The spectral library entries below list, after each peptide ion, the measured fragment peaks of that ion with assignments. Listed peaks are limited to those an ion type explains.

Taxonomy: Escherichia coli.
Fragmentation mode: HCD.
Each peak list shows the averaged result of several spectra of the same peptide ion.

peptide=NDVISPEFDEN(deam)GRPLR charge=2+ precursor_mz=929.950
175.119 428 y1
183.149 244 int(PL-CO)
201.123 111 int(IS)
202.082 158 a2
211.144 113 int(PL)
227.103 153 int(PE)
230.077 999 b2
301.151 126 a3
312.119 100 b3-NH3
314.134 95 int(SPE)
329.145 960 b3
385.255 267 y3
489.198 125 int(PEFD)
581.353 218 y5-NH3
598.379 597 y5
665.823 210 y11^2
696.384 107 y6-NH3
709.339 174 y12^2
713.407 161 y6
733.270 128 int(PEFDEN(deam))
815.414 217 y14^2
824.442 100 y7-H2O
842.449 135 y7
921.444 123 precursor-NH3^2
1312.628 111 y11-H2O
1313.623 141 y11-NH3
1399.662 103 y12-H2O
1400.654 130 y12-NH3
Confidence: 99%

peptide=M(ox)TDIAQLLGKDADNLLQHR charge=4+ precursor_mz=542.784
175.119 176 y1
200.102 206 int(AQ)
221.096 140 a2
249.090 163 b2
312.178 140 y2
440.236 999 y3
553.321 776 y4
564.644 237 y15^3
625.318 165 y11-NH3^2
633.828 428 y11^2
690.372 469 y12^2
746.911 339 y13^2
802.436 160 y14-NH3^2
Confidence: 99%

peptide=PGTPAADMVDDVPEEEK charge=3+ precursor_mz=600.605
129.102 276 y1-H2O
130.087 115 y1-NH3
147.113 262 y1
228.135 107 a3
316.151 131 y5^2
355.160 260 int(PAAD)
356.144 197 int(PEE)
387.188 165 y3-H2O
405.198 108 y3
485.186 177 int(PEEE)
592.276 179 b7-H2O
610.284 600 b7
631.294 999 y5
723.313 134 b8-H2O
730.363 191 y6
741.325 196 b8
845.390 138 y7
960.417 373 y8
1070.451 130 b11
Confidence: 99%

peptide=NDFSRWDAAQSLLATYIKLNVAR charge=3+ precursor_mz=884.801
201.124 99 int(SL)
230.077 113 b2
459.269 168 y4
488.801 88 y8^2
532.233 92 b9^2
539.327 160 y9^2
572.353 367 y5
574.844 157 y10^2
596.262 194 b10^2
630.774 532 b11-H2O^2
631.383 121 y11^2
639.779 415 b11^2
687.314 198 b12-H2O^2
696.319 104 b12^2
700.448 564 y6
752.862 99 b13^2
808.448 80 y21^3
813.532 582 y7
878.799 123 precursor-H2O^3
879.131 231 precursor-NH3^3
921.381 168 b7
976.596 519 y8
992.418 180 b8
1063.458 368 b9
1077.643 781 y9
1130.666 80 y10-H2O
1148.680 999 y10
1191.517 188 b10
1260.539 189 b11-H2O
1261.771 457 y11
1278.550 268 b11
1391.637 313 b12
1461.883 112 y13
1504.718 138 b13
1575.759 98 b14
Confidence: 99%